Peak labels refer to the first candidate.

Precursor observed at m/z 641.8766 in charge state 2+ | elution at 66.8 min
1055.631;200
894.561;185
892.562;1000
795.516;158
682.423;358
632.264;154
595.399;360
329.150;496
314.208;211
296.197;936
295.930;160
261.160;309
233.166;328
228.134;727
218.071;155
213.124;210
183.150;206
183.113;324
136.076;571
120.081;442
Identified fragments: 595.399 is y5+ | 682.423 is y6+ | 795.516 is y7+ | 892.562 is y8+ | 1055.631 is y9+ | 228.134 is b2+ | 136.076 is imm Y
Putative peptide: LNYPLSPPILR - 99%
Modified residues: none
Elemental formula: C61H99N15O15
Theoretical neutral mass: 1281.7445 Da
Explained intensity: 45%
From protein: Tyrosinase (melO, Q00234)
Location: 430-440
Observed mass: 1281.739 Da
Residues whose order the peaks leave open: L1-N2, P7-R11

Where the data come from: Species in the dataset: Lathyrus oleraceus and Aspergillus oryzae RIB40. Sample details: material: aqueous extract of colonized pea; time: 7 days; medium: whole yellow pea (solid-state fermentation). The proteins had been digested by trypsin. The mass spectrometer was Orbitrap Exploris 480.